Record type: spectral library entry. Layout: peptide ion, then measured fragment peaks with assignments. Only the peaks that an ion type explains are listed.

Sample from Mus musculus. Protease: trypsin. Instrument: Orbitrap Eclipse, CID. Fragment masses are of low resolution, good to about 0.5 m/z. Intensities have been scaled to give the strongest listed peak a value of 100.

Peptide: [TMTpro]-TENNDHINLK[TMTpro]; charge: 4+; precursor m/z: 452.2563
<peaks>
(406.28,9) = b1
(424.72,14) = y8^3+
(434.35,5) = y1-NH3
(522.47,13) = y6^2+
(535.35,8) = b2
(536.33,2) = b2 M+1
(564.78,10) = b7^2+
(579.52,14) = y7^2+
(621.98,100) = b8^2+
(636.28,10) = y8^2+
(678.46,13) = y3 or b9^2+
</peaks>
Estimated probability: 0.99

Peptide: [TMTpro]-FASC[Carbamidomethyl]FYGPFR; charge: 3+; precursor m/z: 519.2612
<peaks>
(210.17,2) = y3^2+
(320.27,21) = y5^2+
(393.77,19) = y6^2+
(419.41,31) = y3
(452.25,10) = b1
(459.29,51) = b5^2+
(473.81,14) = y7^2+
(476.33,100) = y4
(477.48,13) = y4 M+1
(531.87,3) = b6-H2O^2+
(540.85,50) = b6^2+
(560.38,3) = b7-H2O^2+
(569.37,43) = b7^2+
(592.32,4) = b3-H2O
(610.49,10) = b3
(639.39,87) = y5
(640.49,12) = y5 M+1
(770.46,36) = b4
(771.49,3) = b4 M+1
(786.43,34) = y6
(787.45,7) = y6 M+1
(917.44,45) = b5
(918.50,8) = b5 M+1
(946.39,2) = y7
</peaks>
Estimated probability: 0.99

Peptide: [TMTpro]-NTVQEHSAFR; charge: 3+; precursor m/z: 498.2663
<peaks>
(309.21,29) = y5^2+
(364.69,10) = y6-H2O^2+
(393.24,24) = y3
(419.31,29) = b1
(438.05,30) = y7^2+
(463.23,27) = y4-NH3
(480.48,93) = y4
(550.79,22) = b7^2+
(586.29,12) = b8^2+
(591.34,17) = a3
(617.34,59) = y5
(618.38,24) = y5 M+1
(619.46,100) = b3
(650.84,12) = b9-H2O^2+
(659.80,13) = b9^2+
(746.45,56) = y6
(857.46,16) = y7-NH3
(874.46,94) = y7
(875.45,13) = y7 M+1
(876.42,50) = b5
</peaks>
Estimated probability: 0.99

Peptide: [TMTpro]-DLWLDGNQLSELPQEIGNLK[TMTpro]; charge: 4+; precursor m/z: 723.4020
<peaks>
(451.33,84) = y1
(564.57,15) = y2
(601.77,18) = y8^2+
(658.62,63) = y9^2+
(678.35,9) = y3
(735.43,23) = y4
(766.83,100) = y11^2+
(779.66,33) = b11-H2O^2+
(823.02,29) = y12^2+
(832.42,17) = b4
(845.39,40) = b12^2+
(947.41,9) = b5
</peaks>
Estimated probability: 0.99

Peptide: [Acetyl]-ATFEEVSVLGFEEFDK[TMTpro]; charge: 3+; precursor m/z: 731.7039
<peaks>
(421.70,6) = y4^2+
(451.45,62) = y1
(548.41,6) = y2-H2O
(559.87,21) = y6^2+
(566.33,73) = y2
(567.15,13) = y2 M+1
(588.38,87) = y7^2+
(620.39,10) = b5
(644.91,100) = y8^2+
(685.34,8) = y9-H2O^2+
(694.52,26) = y9^2+
(713.47,41) = y3
(719.51,43) = b6
(787.44,18) = y11^2+
(806.24,21) = b7
(814.40,12) = b14^2+
(842.58,17) = y4
(851.95,23) = y12^2+
(872.10,11) = b15^2+
(887.42,54) = b8-H2O
(905.32,16) = b8
(906.28,6) = b8 M+1
(916.48,16) = y13^2+
(971.42,6) = y5
(989.98,12) = y14^2+
(1000.57,7) = b9-H2O
(1018.51,89) = b9
(1019.61,25) = b9 M+1
(1075.50,13) = b10
(1222.45,8) = b11
(1480.67,9) = b13
</peaks>
Estimated probability: 0.99